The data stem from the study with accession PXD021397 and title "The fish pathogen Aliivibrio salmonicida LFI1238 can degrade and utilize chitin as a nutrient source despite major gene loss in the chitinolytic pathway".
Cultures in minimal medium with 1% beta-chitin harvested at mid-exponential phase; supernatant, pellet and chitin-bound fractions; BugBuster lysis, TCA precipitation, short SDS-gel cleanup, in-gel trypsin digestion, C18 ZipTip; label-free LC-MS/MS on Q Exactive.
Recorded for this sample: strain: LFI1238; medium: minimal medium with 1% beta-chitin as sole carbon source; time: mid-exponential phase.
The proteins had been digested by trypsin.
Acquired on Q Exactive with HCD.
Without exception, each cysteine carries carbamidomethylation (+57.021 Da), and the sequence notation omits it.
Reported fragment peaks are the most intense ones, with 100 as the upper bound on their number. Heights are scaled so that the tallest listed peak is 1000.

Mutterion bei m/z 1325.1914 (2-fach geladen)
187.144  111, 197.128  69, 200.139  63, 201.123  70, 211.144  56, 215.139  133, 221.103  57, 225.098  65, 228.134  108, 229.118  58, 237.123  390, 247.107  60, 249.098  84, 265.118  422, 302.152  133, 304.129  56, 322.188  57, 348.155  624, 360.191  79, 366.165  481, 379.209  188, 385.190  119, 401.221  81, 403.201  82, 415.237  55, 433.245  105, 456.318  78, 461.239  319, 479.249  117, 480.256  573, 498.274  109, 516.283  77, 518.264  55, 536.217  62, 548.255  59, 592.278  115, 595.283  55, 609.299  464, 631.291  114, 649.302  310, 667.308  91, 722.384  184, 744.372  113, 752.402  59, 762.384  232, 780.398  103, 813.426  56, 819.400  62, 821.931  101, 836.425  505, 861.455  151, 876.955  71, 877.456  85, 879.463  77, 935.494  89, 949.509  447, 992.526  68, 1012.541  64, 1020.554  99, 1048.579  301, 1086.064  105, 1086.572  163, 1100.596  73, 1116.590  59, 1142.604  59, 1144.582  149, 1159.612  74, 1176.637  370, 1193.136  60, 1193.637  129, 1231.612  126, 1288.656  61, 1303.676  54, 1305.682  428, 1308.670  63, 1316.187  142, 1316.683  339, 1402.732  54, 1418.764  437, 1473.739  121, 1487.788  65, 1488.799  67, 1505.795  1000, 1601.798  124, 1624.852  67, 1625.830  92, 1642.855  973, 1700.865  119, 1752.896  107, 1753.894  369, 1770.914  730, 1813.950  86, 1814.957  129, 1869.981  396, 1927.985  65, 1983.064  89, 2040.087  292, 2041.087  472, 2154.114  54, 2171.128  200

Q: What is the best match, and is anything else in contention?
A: TYTIMGLVQHSLEQVINIETGFR
Conf.: 0.99
Competing matches: none

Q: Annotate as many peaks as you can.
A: 322.19: y2 | 379.21: y3 | 480.26: y4 | 609.30: y5 | 722.38: y6 | 836.43: y7 | 949.51: y8 | 1048.58: y9 | 1176.64: y10 | 1305.68: y11 | 1418.76: y12 | 1505.80: y13 | 1642.86: y14 | 821.93: y14(2+) | 1770.91: y15 | 1869.98: y16 | 935.49: y16(2+) | 1983.06: y17 | 2040.09: y18 | 1020.55: y18(2+) | 2171.13: y19 | 1086.06: y19(2+) | 1142.60: y20(2+) | 1193.14: y21(2+) | 265.12: b2 | 366.17: b3 | 479.25: b4 | 667.31: b6 | 780.40: b7 | 879.46: b8 | 1144.58: b10 | 1231.61: b11 | 1473.74: b13 | 1601.80: b14 | 1700.87: b15 | 1813.95: b16 | 1927.99: b17 | 2041.09: b18 | 819.40: y7-17 | 1159.61: y10-17 | 1288.66: y11-17 | 1487.79: y13-18 | 1624.85: y14-18 | 1625.83: y14-17 | 1752.90: y15-18 | 1753.89: y15-17 | 876.96: y15-18(2+) | 2154.11: y19-17 | 247.11: b2-18 | 348.16: b3-18 | 461.24: b4-18 | 592.28: b5-18 | 649.30: b6-18 | 762.38: b7-18 | 861.46: b8-18 | 237.12: a2 | 752.40: a7 | 1116.59: a10 | 1316.19: precursor-18(2+) | 1316.68: precursor-17(2+) | 187.14: internal-TI-28 | 197.13: internal-TI-18 | 200.14: internal-VQ-28 | 201.12: internal-SL | 215.14: internal-TI | 225.10: internal-HS | 228.13: internal-VQ | 302.15: internal-IMG | 401.22: internal-MGLV | 403.20: internal-TIMG | 415.24: internal-IMGL | 877.46: y15-18(2+) 13C | 1086.57: y19(2+) 13C | 1193.64: y21(2+) 13C | 1488.80: y13-18 13C | 1814.96: b16 13C

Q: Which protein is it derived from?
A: Methyl-accepting chemotaxis protein (VSAL_II0170, B6EQF2), residues 48 to 70.

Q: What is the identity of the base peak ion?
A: The ion at m/z 1505.795 is y13, corresponding to the last 13 residues (SLEQVINIETGFR), charge 1+.

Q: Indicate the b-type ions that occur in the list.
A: b2, b3, b4, b6, b7, b8, b10, b11, b13, b14, b15, b16, b17 and b18.

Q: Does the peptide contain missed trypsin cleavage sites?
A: None were missed.